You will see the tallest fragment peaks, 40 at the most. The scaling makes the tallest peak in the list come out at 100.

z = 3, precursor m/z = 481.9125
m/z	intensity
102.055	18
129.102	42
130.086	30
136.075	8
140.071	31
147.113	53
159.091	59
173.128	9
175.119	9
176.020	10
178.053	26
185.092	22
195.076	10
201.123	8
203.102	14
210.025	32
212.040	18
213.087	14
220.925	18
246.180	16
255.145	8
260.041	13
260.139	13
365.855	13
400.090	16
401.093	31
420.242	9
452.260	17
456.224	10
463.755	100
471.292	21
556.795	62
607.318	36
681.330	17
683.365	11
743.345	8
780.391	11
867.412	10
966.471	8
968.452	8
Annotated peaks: y9²⁺ (463.755), y10²⁺ (556.795), W immonium (159.091), y1 (147.113), y1-H2O (129.102), y11²⁺ (607.318), y1-NH3 (130.086), y5 (471.292), a1 (102.055), y2 (246.180), a2 (203.102), b2-H2O (213.087), y7 (683.365), y8²⁺ (420.242), b6-H2O (743.345)
Peptide matches:
1. ETTWSRPDGPAVK, 99%
PTMs: none; Elemental formula: C63H98N18O21; Calculated monoisotopic mass: 1442.7154 Da; Precursor mass error: +0.2 ppm; Explained intensity: 57%; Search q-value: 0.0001; Measured neutral mass: 1442.716 Da

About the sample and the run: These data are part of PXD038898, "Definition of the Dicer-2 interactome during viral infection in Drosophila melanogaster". Material from Drosophila melanogaster was analysed. Whole flies lysed, anti-GFP immunoprecipitation (uMACS), methanol/ammonium acetate precipitation, reduction-alkylation, trypsin digestion; nanoLC C18 reversed-phase, Q Exactive Plus, positive mode DDA, HCD; spectral counting. Experimental condition: material: whole adult flies; extract: anti-GFP immunoprecipitate. Digestion of the proteins employed trypsin.